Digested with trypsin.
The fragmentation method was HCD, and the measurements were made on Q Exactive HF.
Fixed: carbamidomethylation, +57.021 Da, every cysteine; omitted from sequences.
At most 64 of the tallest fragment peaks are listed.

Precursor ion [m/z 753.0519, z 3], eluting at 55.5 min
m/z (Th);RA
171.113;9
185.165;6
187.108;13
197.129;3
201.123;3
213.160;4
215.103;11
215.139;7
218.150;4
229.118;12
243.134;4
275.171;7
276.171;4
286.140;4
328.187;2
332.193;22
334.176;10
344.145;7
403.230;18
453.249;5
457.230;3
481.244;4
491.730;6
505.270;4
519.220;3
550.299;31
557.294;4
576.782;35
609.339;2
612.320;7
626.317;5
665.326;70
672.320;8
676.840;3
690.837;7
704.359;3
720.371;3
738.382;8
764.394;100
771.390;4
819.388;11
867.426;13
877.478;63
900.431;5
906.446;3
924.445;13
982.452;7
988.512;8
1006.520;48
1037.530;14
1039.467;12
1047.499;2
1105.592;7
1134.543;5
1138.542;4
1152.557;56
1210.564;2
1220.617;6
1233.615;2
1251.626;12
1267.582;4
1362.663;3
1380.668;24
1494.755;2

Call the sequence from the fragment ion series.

The precursor ion (m/z 753.0519, charge 3+) has a neutral mass of 2256.134 Da.

For the y series, read from the C-terminus and start from water plus a proton (19.018):
y2 218.150: +199.132 = a gap, perhaps A + K
y3 275.171: +57.021 = G
y4 332.193: +57.022 = G
y5 403.230: +71.037 = A
y6 550.299: +147.069 = F
y7 665.326: +115.027 = D
y8 764.394: +99.068 = V
y9 877.478: +113.084 = L/I
y10 1006.520: +129.042 = E
y11 1105.592: +99.072 = V
y12 1220.617: +115.025 = D
MH+ exceeds the last y ion by 1036.52, corresponding to a gap that this step does not resolve

The b ladder begins at 1.007 (a proton) and is read from the N-terminus:
b2 171.113: +170.106 = a gap, perhaps A + V, or G + L/I
b3 334.176: +163.063 = Y
b4 481.244: +147.068 = F
b5 609.339: +128.095 = K
b6 738.382: +129.043 = E
b7 867.426: +129.044 = E
b8 924.445: +57.019 = G
b9 1037.530: +113.085 = L/I
b10 1152.557: +115.027 = D
b11 1251.626: +99.069 = V
b12 1380.668: +129.042 = E

These singly charged ions give only part of the sequence: [gap 170.106]YFKEEGLDVELVDFAGG[gap 199.132]. Read L as L or I.

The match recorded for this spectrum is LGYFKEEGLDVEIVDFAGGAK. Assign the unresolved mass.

170.106 = LG (calculated 170.106)
199.132 = AK (calculated 199.132)
Whole peptide: calculated 2256.131 Da, measured 2256.134.

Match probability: 99%
Peak assignments: b2 = 171.11; internal-IV-28 = 185.17; internal-DV-28 = 187.11; y2-17 = 201.12; internal-IV = 213.16; internal-DV = 215.10; internal-EI-28 = 215.14; y2 = 218.15; internal-LD = 229.12; internal-EI = 243.13; y3 = 275.17; internal-FK = 276.17; internal-GLD = 286.14; internal-LDV = 328.19; y4 = 332.19; b3 = 334.18; internal-DVE = 344.15; y5 = 403.23; a4 = 453.25; internal-LDVE = 457.23; b4 = 481.24; y6 = 550.30; b10^2 = 576.78; b5 = 609.34; b11^2 = 626.32; y7 = 665.33; b12^2 = 690.84; b6-18 = 720.37; b6 = 738.38; y8 = 764.39; b7 = 867.43; y9 = 877.48; b8 = 924.45; y10-18 = 988.51; y10 = 1006.52; b9 = 1037.53; b20-17^2 = 1047.50; y11 = 1105.59; b10-18 = 1134.54; b10 = 1152.56; y12 = 1220.62; b11-18 = 1233.62; b11 = 1251.63; b12-18 = 1362.66; b12 = 1380.67